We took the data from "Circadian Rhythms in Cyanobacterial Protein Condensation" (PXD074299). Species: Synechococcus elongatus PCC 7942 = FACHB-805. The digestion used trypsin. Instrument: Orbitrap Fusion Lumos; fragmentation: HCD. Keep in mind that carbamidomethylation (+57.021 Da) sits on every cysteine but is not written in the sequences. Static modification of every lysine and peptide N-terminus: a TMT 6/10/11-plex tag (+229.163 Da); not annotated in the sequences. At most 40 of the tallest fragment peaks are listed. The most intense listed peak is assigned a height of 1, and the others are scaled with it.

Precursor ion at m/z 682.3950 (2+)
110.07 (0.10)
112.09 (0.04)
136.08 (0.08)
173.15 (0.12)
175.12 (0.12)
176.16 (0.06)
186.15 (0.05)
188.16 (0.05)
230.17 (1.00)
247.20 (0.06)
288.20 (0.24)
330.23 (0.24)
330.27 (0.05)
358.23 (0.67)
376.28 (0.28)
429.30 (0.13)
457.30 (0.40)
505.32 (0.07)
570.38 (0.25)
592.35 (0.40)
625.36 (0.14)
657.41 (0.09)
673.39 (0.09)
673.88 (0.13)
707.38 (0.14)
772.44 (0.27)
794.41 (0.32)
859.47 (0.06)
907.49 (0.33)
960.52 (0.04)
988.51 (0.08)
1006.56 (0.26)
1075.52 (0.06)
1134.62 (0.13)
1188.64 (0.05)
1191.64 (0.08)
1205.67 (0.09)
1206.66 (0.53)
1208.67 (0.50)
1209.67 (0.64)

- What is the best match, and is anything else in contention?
  QVLSDSEK (very strong, 99%)

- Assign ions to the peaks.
  230.17 whole tag; 358.23 b1; 457.30 b2; 592.35 y3; 907.49 y6; 794.41 y5; 376.28 y1; 772.44 b5; 1006.56 y7; 570.38 b3; 330.23 a1; 707.38 y4; 673.88 parent-NH3²⁺; 429.30 a2; 657.41 b4; 673.39 parent-H2O²⁺; 988.51 b7; 505.32 y2; 859.47 b6; 960.52 a7

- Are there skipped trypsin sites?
  Count: 0.